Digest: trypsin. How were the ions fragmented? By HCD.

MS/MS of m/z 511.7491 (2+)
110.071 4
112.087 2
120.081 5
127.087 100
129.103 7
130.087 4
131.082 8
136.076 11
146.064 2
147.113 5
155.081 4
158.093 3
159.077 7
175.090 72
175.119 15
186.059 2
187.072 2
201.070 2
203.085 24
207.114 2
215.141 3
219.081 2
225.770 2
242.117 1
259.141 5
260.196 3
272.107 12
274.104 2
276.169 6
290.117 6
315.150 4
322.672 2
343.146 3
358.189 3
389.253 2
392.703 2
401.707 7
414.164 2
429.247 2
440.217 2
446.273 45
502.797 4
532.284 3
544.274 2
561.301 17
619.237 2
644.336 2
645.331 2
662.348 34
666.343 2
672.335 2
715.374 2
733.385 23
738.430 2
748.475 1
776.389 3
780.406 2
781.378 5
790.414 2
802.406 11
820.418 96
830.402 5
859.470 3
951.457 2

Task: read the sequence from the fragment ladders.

At charge 2+, a precursor m/z of 511.7491 gives a neutral mass of 1021.484 Da.

y ions: C-terminus first, starting mass water plus a proton (19.018):
y1 175.119: +156.101 = R
y2 276.169: +101.050 = T
y3 389.253: +113.084 = L/I
y4 446.273: +57.020 = G
y5 561.301: +115.028 = D
y6 662.348: +101.047 = T
y7 733.385: +71.037 = A
y8 820.418: +87.033 = S
y9 951.457: +131.039 = M
From: last y ion; to: whole peptide (MH+); difference: 71.03 = A

In the b series, reading runs from the N-terminus and begins at a proton (1.007):
b2 203.085: +202.078 = possibly A + M, or C + V, or D + S, or T + T
b3 290.117: +87.032 = S

Peptide match AMSATDGLTR; calc. mass 1021.486 Da. Telling L from I takes more than these masses.

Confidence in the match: secure
Peak annotations: {"112.09": "imm R-NH3", "131.08": "internal SA-CO", "158.09": "y1-NH3+", "159.08": "internal SA", "175.09": "a2+", "175.12": "y1+", "201.07": "internal MS-H2O", "203.09": "b2+", "215.14": "internal LT", "219.08": "internal MS", "259.14": "y2-NH3+", "272.11": "b3-H2O+", "274.10": "internal TDG", "276.17": "y2+", "290.12": "b3+", "322.67": "y6-H2O++", "343.15": "b4-H2O+", "358.19": "y7-H2O++", "389.25": "y3+", "401.71": "y8-H2O++", "429.25": "y4-NH3+", "446.27": "y4+", "544.27": "y5-NH3+", "561.30": "y5+", "644.34": "y6-H2O+", "662.35": "y6+", "715.37": "y7-H2O+", "733.39": "y7+", "802.41": "y8-H2O+", "820.42": "y8+", "951.46": "y9+"}